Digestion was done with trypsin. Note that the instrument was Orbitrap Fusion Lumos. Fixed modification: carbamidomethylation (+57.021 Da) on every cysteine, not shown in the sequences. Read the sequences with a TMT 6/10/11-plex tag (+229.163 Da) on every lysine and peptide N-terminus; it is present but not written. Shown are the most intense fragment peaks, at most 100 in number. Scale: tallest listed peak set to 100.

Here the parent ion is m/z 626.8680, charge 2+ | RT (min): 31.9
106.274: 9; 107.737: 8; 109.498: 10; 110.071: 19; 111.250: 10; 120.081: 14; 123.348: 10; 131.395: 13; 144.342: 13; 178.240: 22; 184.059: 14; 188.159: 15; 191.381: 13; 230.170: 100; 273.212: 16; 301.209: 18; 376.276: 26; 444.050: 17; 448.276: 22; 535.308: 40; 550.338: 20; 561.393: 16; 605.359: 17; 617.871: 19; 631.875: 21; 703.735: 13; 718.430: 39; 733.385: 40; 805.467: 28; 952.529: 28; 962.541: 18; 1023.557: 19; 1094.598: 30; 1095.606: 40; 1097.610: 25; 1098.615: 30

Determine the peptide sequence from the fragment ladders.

Converting the precursor at m/z 626.8680 (2+) to neutral mass gives 1251.721 Da.

y series read C-terminus first; origin at water plus a proton (19.018):
y1 376.276: +357.258 = K(+229.16)
y3 550.338: +174.062 = a mass that would fit S + S
y5 718.430: +168.092 = maybe A + P; order not shown
y6 805.467: +87.037 = S
y7 952.529: +147.062 = F
Whole peptide (MH+) minus the last y ion: 300.20 = A with the terminal +229.16

b ions: N-terminus first, starting mass one proton (1.007):
b1 301.209: +300.202 = A with the terminal +229.16
b2 448.276: +147.067 = F
b3 535.308: +87.032 = S

These steps get as far as AFS(168.092 Da)(174.062 Da)K, leaving the gaps open.

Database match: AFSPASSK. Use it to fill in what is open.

Gap 168.092 -> PA (168.090)
Gap 174.062 -> SS (174.064)
Peptide mass: 1251.723 Da (calculated).

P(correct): 0.98
Peak labels: 120.081 is immonium F, 230.170 is cleaved tag, 273.212 is a1, 301.209 is b1, 376.276 is y1, 448.276 is b2, 535.308 is b3, 550.338 is y3, 718.430 is y5, 805.467 is y6, 952.529 is y7